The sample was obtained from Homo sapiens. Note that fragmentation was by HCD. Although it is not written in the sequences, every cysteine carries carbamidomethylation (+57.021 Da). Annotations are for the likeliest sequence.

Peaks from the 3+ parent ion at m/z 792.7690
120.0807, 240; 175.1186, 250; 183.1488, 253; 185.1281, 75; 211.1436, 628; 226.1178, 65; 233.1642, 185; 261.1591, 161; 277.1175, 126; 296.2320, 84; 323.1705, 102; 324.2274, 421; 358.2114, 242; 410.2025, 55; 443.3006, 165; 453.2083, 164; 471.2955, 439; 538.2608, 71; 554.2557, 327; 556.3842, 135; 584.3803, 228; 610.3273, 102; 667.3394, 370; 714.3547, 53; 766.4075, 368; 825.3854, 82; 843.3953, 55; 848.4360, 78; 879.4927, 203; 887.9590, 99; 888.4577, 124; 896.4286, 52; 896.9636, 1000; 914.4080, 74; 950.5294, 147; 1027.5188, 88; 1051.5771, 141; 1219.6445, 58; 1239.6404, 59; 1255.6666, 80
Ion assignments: 120.08 is F immonium; 175.12 is y1+; 183.15 is int(LP-CO); 185.13 is int(AI); 211.14 is int(LP); 226.12 is int(PQ); 233.16 is a2+; 261.16 is b2+; 323.17 is int(PPQ); 324.23 is int(LPL); 358.21 is b3+; 410.20 is int(PPQS); 443.30 is a4+; 453.21 is y3+; 471.30 is b4+; 538.26 is int(PPQSQ); 554.26 is y4+; 556.38 is a5+; 584.38 is b5+; 667.34 is y5+; 766.41 is y6+; 848.44 is y15++; 879.49 is y7+; 887.96 is y16-H2O++; 888.46 is y16-NH3++; 896.96 is y16++; 950.53 is y8+; 1051.58 is y9+; 1255.67 is y11+
Candidates:
1. FLPLIPPQSQGFTAIVLTYDR (confident)
Calculated mass: 2375.2889 Da | Error: -1.6 ppm | Bond coverage: 14 of 20 | Protein: Exostosin-2 (EXT2, Q93063) | Protein positions: 445-465 | Taxon: Homo sapiens | Order not shown by the fragments: F1-L2, P7-Q10, G11-F12, Y19-D20